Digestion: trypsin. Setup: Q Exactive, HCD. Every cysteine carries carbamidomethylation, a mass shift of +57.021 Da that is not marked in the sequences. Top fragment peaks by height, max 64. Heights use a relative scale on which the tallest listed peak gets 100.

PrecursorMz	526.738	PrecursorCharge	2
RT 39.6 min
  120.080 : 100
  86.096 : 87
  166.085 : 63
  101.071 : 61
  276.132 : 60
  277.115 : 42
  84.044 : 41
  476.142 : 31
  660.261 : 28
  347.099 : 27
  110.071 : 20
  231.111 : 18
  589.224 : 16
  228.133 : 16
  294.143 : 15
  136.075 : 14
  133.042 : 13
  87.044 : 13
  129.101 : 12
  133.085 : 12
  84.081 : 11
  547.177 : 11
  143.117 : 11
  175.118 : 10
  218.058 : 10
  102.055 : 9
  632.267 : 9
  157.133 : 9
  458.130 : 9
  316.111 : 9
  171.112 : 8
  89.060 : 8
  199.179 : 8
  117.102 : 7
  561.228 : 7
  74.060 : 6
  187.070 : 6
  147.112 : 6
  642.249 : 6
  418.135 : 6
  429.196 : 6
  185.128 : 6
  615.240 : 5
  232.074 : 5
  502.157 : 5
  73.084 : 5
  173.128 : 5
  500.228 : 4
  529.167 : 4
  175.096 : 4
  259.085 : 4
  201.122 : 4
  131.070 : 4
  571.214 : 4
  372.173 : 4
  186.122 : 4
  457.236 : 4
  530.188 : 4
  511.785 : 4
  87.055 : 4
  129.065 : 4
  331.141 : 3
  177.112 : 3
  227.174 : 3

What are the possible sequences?
CGEEIAVQF 0.99

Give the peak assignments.
immonium F: 120.080
immonium L/I: 86.096
y1: 166.085
immonium Q: 101.071
y2-H2O: 276.132
y2-NH3: 277.115
immonium E-H2O: 84.044
b4: 476.142
b6: 660.261
b3: 347.099
b5: 589.224
internal VQ: 228.133
y2: 294.143
a1: 133.042
internal AV-CO: 143.117
b2: 218.058
immonium E: 102.055
a6: 632.267
internal IA-CO: 157.133
b4-H2O: 458.130
internal GEE: 316.111
internal AV: 171.112
a5: 561.228
internal GE: 187.070
b6-H2O: 642.249
internal GEEI: 429.196
internal IA: 185.128
b5-H2O: 571.214
internal EEI: 372.173

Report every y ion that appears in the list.
y1 and y2.

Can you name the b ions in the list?
b2, b3, b4, b5 and b6.

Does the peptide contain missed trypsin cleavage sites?
No.